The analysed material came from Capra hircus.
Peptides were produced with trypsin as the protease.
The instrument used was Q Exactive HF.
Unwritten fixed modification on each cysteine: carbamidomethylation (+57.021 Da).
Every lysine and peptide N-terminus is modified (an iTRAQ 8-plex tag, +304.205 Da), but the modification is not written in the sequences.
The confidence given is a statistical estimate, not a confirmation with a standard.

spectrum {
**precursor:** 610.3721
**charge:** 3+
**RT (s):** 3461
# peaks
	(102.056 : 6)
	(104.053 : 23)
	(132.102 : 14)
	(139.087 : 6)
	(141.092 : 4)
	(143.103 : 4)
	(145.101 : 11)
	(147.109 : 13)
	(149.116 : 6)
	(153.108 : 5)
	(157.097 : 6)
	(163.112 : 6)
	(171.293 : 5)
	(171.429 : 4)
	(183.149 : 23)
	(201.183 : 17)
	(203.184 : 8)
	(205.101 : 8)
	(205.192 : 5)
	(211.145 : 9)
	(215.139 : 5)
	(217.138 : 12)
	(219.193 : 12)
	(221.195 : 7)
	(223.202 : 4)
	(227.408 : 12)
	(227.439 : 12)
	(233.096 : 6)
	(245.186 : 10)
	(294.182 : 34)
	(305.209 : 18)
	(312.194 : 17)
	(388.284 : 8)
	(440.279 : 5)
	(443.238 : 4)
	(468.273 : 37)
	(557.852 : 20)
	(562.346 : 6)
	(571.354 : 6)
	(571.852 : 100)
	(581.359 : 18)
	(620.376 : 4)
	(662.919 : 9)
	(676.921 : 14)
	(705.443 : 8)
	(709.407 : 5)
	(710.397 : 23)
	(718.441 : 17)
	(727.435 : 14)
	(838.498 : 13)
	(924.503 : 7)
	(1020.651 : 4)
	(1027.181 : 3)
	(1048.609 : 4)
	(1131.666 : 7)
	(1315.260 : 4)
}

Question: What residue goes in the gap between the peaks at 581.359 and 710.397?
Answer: The gap equals 129.038 and corresponds to glutamate (E), which has a residue mass of 129.043.

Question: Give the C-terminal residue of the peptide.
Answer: Leucine or isoleucine (L/I)

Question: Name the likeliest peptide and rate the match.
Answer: YLEKPITMLL (confident, 99%)

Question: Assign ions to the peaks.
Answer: 102.056 = imm. E, 104.053 = imm. M, 132.102 = y1, 183.149 = PI-CO internal, 205.101 = TM-CO internal, 211.145 = PI internal, 215.139 = IT internal, 233.096 = TM internal, 245.186 = y2, 305.209 = intact tag, 440.279 = a1, 468.273 = b1, 562.346 = EK internal, 571.852 = b4++, 581.359 = b2, 620.376 = b5++, 676.921 = b6++, 710.397 = b3, 718.441 = b7-H2O++, 727.435 = b7++

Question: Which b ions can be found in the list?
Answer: b1, b2, b3, b4, b5, b6 and b7.

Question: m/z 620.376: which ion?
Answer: Assignment for m/z 620.376: b5++, i.e. the first 5 residues (YLEKP), charge 2+.